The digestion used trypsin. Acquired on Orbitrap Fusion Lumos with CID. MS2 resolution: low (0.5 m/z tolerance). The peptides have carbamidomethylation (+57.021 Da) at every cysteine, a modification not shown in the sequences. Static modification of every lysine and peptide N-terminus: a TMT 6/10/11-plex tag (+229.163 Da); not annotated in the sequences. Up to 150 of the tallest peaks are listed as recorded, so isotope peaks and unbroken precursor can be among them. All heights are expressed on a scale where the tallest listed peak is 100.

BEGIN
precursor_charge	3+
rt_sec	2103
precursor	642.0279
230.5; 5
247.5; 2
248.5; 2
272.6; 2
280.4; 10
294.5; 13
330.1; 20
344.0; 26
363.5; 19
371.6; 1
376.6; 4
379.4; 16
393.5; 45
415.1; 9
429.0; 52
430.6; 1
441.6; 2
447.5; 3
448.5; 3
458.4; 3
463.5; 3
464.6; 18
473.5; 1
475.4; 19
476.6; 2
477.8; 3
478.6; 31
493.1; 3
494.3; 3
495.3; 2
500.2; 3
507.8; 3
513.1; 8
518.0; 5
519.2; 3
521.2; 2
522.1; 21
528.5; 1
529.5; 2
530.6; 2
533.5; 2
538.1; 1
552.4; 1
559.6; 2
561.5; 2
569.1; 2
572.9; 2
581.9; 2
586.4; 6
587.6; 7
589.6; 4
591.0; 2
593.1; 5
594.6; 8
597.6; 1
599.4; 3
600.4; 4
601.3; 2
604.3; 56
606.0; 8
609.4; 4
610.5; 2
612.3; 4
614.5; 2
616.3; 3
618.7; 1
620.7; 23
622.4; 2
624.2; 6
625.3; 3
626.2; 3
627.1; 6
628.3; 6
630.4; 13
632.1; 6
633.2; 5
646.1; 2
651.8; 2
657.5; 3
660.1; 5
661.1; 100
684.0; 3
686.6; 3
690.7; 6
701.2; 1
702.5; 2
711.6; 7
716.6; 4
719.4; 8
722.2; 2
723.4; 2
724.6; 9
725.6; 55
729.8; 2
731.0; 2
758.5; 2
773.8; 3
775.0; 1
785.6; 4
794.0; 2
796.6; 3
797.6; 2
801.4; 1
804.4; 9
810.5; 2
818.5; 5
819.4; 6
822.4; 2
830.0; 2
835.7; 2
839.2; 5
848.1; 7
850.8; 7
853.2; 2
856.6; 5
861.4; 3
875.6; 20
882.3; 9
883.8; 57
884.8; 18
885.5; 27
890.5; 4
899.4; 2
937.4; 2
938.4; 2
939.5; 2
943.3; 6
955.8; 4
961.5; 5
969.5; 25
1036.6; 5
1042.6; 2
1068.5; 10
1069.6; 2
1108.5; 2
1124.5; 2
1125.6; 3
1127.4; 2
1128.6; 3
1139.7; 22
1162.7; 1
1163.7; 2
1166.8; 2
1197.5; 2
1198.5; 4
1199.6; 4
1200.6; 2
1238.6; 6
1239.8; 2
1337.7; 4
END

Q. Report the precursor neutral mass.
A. Using (m/z − 1.00728) × 3, the mass is 1923.062 Da.

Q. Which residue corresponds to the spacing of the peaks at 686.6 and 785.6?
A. The spacing of 99.0 matches valine (V), whose residue mass is 99.1.

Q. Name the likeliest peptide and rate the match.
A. KVVAVSYDEWNR
Certainty: 99%
Could also be: none

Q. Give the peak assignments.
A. 661.1: b8++; 604.3: y4; 725.6: b9++; 429.0: b4++; 393.5: b3++; 478.6: b5++; 344.0: b2++; 969.5: y7; 1139.7: y9; 522.1: b6++; 875.6: b11++; 475.4: y3; 294.5: b1++; 1068.5: y8; 882.3: y6; 719.4: y5; 594.6: b7-H2O++; 587.6: b1; 1238.6: y10; 856.6: b4; 955.8: b5; 1337.7: y11; 785.6: b3; 686.6: b2; 1069.6: y8 M+1; 1239.8: y10 M+1; 476.6: y3 M+1

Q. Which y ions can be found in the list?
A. y3, y4, y5, y6, y7, y8, y9, y10 and y11.